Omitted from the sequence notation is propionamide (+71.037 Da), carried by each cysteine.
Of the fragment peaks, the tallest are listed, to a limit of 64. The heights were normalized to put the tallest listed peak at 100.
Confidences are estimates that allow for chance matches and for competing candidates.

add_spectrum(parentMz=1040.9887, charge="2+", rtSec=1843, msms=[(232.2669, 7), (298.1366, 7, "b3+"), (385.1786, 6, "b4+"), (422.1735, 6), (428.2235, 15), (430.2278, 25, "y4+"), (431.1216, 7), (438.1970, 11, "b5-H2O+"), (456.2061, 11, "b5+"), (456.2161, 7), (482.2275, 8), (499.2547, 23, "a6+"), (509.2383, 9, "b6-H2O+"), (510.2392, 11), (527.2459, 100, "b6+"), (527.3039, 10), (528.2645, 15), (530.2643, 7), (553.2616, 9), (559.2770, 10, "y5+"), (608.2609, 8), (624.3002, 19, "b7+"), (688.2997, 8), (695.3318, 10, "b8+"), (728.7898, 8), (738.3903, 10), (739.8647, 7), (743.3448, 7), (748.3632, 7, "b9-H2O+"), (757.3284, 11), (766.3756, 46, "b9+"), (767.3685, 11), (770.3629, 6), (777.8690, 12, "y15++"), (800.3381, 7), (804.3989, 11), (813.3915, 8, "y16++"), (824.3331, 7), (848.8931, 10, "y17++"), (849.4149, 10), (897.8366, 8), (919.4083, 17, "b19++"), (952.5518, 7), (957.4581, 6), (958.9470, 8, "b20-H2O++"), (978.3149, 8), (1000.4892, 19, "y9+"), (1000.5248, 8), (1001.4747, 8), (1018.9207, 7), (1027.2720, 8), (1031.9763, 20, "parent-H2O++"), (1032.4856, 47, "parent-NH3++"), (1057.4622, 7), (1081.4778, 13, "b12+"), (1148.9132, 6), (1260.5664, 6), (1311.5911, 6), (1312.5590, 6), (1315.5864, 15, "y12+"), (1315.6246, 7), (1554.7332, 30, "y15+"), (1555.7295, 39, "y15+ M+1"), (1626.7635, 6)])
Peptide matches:
* PAESAAPAAGEEPSKEEGEPK, probability 0.99
Modifications: none
Elemental formula: C87H137N23O36
Monoisotopic mass: 2079.9597 Da
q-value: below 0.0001
Precursor neutral mass: 2079.963 Da
Termini: one end was not made by the enzyme

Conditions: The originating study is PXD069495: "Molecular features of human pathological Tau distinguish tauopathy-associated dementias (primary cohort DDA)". The analysed material came from Homo sapiens. Experimental condition: material: cerebral cortex; clinical group: chronic traumatic encephalopathy; extract: sarkosyl-insoluble fraction. Proteins were cut into peptides with trypsin. The spectra were recorded on timsTOF Pro.